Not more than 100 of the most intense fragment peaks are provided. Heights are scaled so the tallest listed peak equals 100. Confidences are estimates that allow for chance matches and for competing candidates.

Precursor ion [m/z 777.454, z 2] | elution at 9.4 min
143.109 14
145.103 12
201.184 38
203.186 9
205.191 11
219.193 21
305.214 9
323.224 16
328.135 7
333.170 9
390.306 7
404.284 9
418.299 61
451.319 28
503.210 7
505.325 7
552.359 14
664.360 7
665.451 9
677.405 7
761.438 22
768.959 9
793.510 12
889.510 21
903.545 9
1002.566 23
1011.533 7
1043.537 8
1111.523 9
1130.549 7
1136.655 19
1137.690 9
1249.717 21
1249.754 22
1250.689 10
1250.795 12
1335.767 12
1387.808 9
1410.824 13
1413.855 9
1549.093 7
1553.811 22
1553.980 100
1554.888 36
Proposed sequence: [+304.2054]-LSQQGAITK[+304.2054]
Match confidence: very strong
Alternative assignments: none in contention
Explained intensity: 34% | Bond coverage: 6 of 8 | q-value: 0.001 | Measured neutral mass: 1552.893 Da
Fragment assignments:
451.319 y1
552.359 y2
665.451 y3
793.510 y5
1136.655 y8
418.299 b1
505.325 b2
761.438 b4
889.510 b6
1002.566 b7
903.545 y6-H2O
390.306 a1
768.959 precursor-NH3^2
305.214 intact tag

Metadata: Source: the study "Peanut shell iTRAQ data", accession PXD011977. Taxonomy: Arachis hypogaea. Experimental condition: run type: fraction series; material: shell; extract: high-pH reversed-phase peptide fraction; itraq channels: mixed treatment conditions. Enzyme used for proteolysis: trypsin. Data acquired on TripleTOF 5600.